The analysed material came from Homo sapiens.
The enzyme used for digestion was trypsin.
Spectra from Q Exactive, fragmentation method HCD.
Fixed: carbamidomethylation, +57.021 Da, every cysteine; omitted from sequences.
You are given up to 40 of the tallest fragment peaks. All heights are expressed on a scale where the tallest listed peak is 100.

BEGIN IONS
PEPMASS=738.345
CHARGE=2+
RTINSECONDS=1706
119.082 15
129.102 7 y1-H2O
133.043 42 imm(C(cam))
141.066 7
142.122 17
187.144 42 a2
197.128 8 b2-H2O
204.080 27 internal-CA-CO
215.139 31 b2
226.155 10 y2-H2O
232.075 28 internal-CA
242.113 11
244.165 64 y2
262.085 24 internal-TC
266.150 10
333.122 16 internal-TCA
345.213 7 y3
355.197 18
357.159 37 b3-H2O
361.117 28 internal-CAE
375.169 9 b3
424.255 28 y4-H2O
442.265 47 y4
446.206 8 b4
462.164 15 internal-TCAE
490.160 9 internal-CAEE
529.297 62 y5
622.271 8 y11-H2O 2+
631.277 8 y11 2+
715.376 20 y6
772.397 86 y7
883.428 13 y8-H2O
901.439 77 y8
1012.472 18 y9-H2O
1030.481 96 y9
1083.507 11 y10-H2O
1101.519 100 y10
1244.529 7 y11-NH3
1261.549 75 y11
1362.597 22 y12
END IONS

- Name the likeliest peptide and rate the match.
  ITCAEEGWSPTPK - confident